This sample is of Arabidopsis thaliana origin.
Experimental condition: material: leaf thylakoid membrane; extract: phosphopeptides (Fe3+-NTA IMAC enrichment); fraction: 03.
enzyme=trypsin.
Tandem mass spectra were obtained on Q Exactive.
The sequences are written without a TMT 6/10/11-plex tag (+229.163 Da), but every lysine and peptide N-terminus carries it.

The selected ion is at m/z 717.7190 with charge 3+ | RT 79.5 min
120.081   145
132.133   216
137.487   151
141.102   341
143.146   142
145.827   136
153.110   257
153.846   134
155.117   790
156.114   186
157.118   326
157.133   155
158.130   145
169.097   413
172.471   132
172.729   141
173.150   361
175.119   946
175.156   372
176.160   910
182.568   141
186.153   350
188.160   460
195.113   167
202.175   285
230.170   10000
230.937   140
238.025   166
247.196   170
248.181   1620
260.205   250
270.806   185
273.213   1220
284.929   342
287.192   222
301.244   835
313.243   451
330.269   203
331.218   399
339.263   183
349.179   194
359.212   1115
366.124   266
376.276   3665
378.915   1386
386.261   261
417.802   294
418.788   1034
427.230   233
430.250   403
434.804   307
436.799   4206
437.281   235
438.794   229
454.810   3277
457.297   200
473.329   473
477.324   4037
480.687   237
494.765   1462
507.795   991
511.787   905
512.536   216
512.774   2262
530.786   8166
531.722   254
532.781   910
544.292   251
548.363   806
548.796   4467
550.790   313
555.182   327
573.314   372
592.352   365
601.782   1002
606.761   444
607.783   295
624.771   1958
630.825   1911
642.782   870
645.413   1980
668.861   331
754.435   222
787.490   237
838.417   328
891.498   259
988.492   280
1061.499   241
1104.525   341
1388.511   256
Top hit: EANKEDDVEADTK
Confidence: secure
Competing matches: none
Molecular formula: C82[13C]12H154N19[15N]3O34
Theoretical neutral mass: 2150.1311 Da
Intensity explained: 31%
Bond coverage: 8 of 12
Order not shown by the fragments: K4-D6, V8-A10
Ions assigned: 230.170 -> tag ion | 331.218 -> a1 | 359.212 -> b1 | 376.276 -> y1 | 430.250 -> b2 | 477.324 -> y2 | 494.765 -> y7-18(2+) | 544.292 -> b3 | 573.314 -> b6(2+) | 592.352 -> y3 | 630.825 -> b7(2+) | 891.498 -> y6 | 1104.525 -> y8-17